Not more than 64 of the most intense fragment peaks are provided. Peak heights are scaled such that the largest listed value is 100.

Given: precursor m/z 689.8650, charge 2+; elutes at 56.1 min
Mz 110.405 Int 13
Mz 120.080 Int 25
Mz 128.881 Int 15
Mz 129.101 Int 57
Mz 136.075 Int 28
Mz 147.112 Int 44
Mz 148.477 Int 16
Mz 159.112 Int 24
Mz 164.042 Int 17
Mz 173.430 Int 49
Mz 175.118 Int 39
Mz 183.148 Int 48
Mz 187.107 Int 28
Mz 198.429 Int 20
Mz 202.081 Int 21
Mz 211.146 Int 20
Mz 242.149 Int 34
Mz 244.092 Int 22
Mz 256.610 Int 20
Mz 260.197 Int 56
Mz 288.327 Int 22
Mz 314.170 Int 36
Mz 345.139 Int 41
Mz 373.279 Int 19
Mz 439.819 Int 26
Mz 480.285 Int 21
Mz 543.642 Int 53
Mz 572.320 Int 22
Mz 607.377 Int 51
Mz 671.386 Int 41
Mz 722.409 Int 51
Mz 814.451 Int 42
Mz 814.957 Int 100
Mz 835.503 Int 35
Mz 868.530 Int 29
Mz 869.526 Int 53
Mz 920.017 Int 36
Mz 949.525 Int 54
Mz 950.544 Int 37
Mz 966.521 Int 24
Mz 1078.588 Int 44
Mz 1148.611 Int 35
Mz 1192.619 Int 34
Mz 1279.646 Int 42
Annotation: 147.11 is y1 +K, 260.20 is y2 +L, 373.28 is y3 +I, 607.38 is y5 +YA, 722.41 is y6 +D, 835.50 is y7 +L, 949.53 is y8 +N, 1078.59 is y9 +E, 1192.62 is y10 +N, 1279.65 is y11 +S, 187.11 is b2 +VS, 129.10 is y1-H2O, 159.11 is a2, 136.08 is imm. Y
Sequence: VSNENLDYAILK, very strong
Modifications: none; Molecular formula: C61H99N15O21; Error: +1.1 ppm; Intensity explained: 37%; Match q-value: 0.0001; Residues whose order the peaks leave open: Y8-A9

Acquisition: The material is from Homo sapiens. Experimental condition: strain: HaCaT; material: keratinocyte cell lysate; medium: DMEM with 10% fetal bovine serum. Protein cleavage by trypsin. Mass spectrometer Orbitrap Fusion, fragmentation HCD.